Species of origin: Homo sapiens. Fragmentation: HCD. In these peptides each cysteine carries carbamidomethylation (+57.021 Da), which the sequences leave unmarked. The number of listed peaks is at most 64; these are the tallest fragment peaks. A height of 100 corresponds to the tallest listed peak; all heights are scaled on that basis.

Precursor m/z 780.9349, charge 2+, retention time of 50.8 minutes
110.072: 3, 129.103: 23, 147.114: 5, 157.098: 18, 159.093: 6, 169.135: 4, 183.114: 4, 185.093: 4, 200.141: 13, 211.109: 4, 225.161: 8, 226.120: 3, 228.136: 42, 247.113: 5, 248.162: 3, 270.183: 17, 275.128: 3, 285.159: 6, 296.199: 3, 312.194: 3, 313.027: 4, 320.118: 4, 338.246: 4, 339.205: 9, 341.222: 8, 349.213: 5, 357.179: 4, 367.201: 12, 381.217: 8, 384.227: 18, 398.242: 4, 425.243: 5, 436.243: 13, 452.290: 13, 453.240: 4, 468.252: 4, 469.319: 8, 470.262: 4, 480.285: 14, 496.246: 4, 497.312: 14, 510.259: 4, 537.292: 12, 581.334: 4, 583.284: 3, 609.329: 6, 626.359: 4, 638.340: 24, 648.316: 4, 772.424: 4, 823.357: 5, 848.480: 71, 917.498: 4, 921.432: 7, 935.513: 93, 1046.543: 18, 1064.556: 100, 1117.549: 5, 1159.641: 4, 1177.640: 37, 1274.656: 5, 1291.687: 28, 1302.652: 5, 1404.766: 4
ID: GVLNLESPITTSTTK
Estimated probability: 99%
Other contenders: none found
Modified residues: none
Chemical formula: C67H117N17O25
Calculated mass: 1559.8407 Da
Protein: Tissue alpha-L-fucosidase (FUCA1, P04066)
Taxon: Homo sapiens
Neutral mass: 1559.855 Da
Stretches of unproven order: G1-V2, P8-I9
Peaks accounted for:
mz,ion
129.103,a2
147.114,y1
157.098,b2
185.093,int SP
200.141,int LN-CO
228.136,int LN
248.162,y2
270.183,b3
312.194,int PIT
341.222,int LNL
349.213,y3
357.179,int NLE
367.201,b4-NH3
384.227,b4
436.243,y4
469.319,a5
470.262,int LNLE
480.285,b5-NH3
497.312,b5
537.292,y5
609.329,b6-NH3
626.359,b6
638.340,y6
772.424,prec-NH3^2
848.480,y8
917.498,y9-H2O
935.513,y9
1046.543,y10-H2O
1064.556,y10
1177.640,y11
1274.656,y12-NH3
1291.687,y12
1404.766,y13